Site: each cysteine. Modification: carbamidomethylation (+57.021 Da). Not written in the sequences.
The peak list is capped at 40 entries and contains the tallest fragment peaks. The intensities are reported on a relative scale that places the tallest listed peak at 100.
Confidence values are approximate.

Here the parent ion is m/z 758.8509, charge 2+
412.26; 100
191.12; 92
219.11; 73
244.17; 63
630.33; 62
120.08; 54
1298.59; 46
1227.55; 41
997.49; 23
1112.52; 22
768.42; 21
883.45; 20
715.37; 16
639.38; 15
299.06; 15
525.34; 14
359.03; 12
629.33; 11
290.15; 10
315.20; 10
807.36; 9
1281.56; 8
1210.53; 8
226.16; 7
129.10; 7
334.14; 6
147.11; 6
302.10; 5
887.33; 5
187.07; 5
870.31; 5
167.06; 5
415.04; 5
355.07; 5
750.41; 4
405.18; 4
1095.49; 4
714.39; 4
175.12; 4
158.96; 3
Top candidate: AFADDNDENLPAPK, almost certain
Chemical formula: C65H97N17O25
Monoisotopic mass: 1515.6842 Da
Mass error: +2.0 ppm
Share of listed intensity explained: 81%
Backbone bonds with an ion: 12 of 13
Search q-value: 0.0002
Organism: Nitrososphaera viennensis
Measured neutral mass: 1515.687 Da
Marked peaks:
412.26; 100 y4
191.12; 92 a2
219.11; 73 b2
244.17; 63 y2
630.33; 62 ?
120.08; 54 immonium F
1298.59; 46 y12
1227.55; 41 y11
997.49; 23 y9
1112.52; 22 y10
768.42; 21 y7
883.45; 20 y8
715.37; 16 ?
639.38; 15 y6
299.06; 15 ?
525.34; 14 y5
359.03; 12 ?
629.33; 11 ?
290.15; 10 b3
315.20; 10 y3
807.36; 9 ?
1281.56; 8 y12-NH3
1210.53; 8 y11-NH3
226.16; 7 y2-H2O
129.10; 7 y1-H2O
334.14; 6 int FAD
147.11; 6 y1
302.10; 5 int ADD
887.33; 5 ?
187.07; 5 int AD
870.31; 5 ?
167.06; 5 ?
415.04; 5 ?
355.07; 5 ?
750.41; 4 y7-H2O
405.18; 4 b4
1095.49; 4 y10-NH3
714.39; 4 ?
175.12; 4 ?
158.96; 3 ?

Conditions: organism=Nitrososphaera viennensis EN76. Digestion of the proteins employed trypsin. Instrument of acquisition: Q Exactive HF. Fragment m/z values are singly charged equivalents where a charge could be assigned, and as recorded otherwise.